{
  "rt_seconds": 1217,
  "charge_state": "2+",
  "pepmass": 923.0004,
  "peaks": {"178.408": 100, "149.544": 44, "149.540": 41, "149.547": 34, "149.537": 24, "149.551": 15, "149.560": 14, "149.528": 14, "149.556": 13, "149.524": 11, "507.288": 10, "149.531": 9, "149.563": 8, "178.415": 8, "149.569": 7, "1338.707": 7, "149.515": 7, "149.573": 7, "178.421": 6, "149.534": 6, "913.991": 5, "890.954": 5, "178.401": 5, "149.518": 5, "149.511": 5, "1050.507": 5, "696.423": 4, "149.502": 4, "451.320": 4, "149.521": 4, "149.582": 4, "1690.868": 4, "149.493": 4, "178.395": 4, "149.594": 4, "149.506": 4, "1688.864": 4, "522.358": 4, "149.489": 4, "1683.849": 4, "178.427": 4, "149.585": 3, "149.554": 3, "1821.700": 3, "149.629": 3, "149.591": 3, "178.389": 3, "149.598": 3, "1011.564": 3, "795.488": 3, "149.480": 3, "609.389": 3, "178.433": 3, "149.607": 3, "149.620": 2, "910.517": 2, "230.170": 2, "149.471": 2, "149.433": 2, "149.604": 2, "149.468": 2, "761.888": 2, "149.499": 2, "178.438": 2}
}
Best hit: (+304.21)-W(+15.99)PTETDVSSAK(+304.21) (about even, 40%) or another sequence or form (about even, 60%)
Observed mass: 1843.986 Da
Marked peaks: {"y1": 451.320, "b1": 507.288, "y2": 522.358, "y3": 609.389, "y4": 696.423, "y5": 795.488, "y6": 910.517, "precursor-H2O(2+)": 913.991, "y7": 1011.564, "b6": 1050.507, "y10": 1338.707}

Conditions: Source organism: Homo sapiens. The sample: strain: HCT116; material: cell lysate; extract: soluble fraction after 48-58 °C heat gradient; multiplexed treatments: water control, O-acetyl-ADP-ribose, ADP-ribose, nicotinamide, NAD, AMP (1 mM each). enzyme=trypsin. Acquisition: HCD on Orbitrap Fusion Lumos.